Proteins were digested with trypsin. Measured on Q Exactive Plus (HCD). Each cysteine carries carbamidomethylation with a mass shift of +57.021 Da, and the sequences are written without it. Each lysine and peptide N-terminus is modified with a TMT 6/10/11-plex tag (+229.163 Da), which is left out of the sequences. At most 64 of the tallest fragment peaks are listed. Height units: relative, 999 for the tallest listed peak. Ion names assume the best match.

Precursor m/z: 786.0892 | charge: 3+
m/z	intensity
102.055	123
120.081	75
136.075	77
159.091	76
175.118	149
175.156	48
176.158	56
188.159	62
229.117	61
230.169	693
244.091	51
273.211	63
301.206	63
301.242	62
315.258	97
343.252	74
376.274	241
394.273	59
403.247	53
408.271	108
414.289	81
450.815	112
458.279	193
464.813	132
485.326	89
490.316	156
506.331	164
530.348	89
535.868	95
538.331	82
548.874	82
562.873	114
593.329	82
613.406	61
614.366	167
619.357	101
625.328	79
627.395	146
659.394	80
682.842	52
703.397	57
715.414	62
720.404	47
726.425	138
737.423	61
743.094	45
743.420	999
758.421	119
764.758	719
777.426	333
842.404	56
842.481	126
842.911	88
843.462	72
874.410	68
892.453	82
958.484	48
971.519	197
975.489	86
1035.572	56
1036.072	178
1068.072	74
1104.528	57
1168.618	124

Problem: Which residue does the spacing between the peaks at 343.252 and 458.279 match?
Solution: Gap of 115.027 observed, consistent with residue mass 115.027 for aspartate (D).

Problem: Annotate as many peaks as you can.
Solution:
376.274 → y1 +K
490.316 → y2 +N
619.357 → y3 +E
720.404 → y4 +T
777.426 → y5 +G
892.453 → y6 +D
343.252 → b1 +I
458.279 → b2 +D
408.271 → b3^2 +K
464.813 → b4^2 +L
538.331 → b5^2 +M[Oxidation]
659.394 → b7^2 +IE
975.489 → y7-CH4SO
1104.528 → y8-CH4SO
315.258 → a1
764.758 → parent-CH4SO^3
102.055 → imm E
230.169 → cleaved tag

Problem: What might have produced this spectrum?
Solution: IDKLM[Oxidation]IEM[Oxidation]DGTENK
Match probability: 0.99
Alternatives: none in contention

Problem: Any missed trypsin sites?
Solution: 1 altogether: after K3.

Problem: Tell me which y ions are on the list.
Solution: y1, y2, y3, y4, y5 and y6.

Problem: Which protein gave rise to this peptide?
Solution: Alpha-enolase (Eno1, P17182), residues 90 to 103 (not unique: other genes encoding it, 1).

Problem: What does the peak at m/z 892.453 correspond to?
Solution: The ion y6 accounts for m/z 892.453: the last 6 residues (DGTENK), charge 1+.